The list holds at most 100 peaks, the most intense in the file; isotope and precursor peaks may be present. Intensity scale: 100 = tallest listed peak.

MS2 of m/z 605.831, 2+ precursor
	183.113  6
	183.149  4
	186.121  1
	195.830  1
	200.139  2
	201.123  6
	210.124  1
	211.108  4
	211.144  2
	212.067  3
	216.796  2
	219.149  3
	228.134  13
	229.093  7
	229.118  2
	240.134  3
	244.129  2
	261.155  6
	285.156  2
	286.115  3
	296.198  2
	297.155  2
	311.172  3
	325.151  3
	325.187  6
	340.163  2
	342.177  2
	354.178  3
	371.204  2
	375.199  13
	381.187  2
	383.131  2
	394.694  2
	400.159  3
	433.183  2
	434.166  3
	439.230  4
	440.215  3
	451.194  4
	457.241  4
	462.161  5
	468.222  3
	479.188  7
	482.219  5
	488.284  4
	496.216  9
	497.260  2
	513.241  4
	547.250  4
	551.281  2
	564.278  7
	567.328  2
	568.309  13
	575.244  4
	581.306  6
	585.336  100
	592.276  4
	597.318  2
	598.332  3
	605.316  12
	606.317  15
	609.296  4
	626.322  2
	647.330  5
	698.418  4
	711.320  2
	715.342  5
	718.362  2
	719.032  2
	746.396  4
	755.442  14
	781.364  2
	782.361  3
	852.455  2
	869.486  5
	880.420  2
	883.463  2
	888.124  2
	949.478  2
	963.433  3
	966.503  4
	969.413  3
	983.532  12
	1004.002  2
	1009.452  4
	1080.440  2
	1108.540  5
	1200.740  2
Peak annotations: 261.155 = y2 +NK, 375.199 = y3 +N, 488.284 = y4 +I, 585.336 = y5 +P, 698.418 = y6 +I, 755.442 = y7 +G, 869.486 = y8 +N, 983.532 = y9 +N, 228.134 = b2 +LN, 342.177 = b3 +N, 513.241 = b5 +NG, 626.322 = b6 +I, 244.129 = y2-17, 568.309 = y5-17, 852.455 = y8-17, 966.503 = y9-17, 210.124 = b2-18, 211.108 = b2-17, 325.151 = b3-17, 496.216 = b5-17, 609.296 = b6-17, 200.139 = a2, 598.332 = a6, 597.318 = prec-17^2+, 183.149 = internal IP-28, 211.144 = internal IP, 229.093 = internal NN, 285.156 = internal NGI, 286.115 = internal NNG, 325.187 = internal PIN, 400.159 = internal NNNG, 439.230 = internal PINN
Interpretation: LNNNGIPINNK, 99%
Calculated mass: 1209.6466 Da
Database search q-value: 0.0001
Measured neutral mass: 1209.647 Da
Residues the ladder does not order: L1-N2, N10-K11

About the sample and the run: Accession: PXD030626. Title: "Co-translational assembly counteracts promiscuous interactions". Species: Saccharomyces cerevisiae. The study asks whether structural motifs in yeast nucleoporins drive co-translational assembly of nuclear pore subcomplexes. Quantitative mass spectrometry of StrepII-tagged Nsp1 pull-downs compared complex composition between Nup57 wild-type and Nup57 mutant strains (alpha-beta domain deletion and CCS1 chimeras with Nup82). Conditions of this sample: material: affinity pull-down eluate. Proteolysis: trypsin. Spectra were acquired on Orbitrap Fusion Lumos. Charge deconvolution was applied to those fragments whose charge was readable.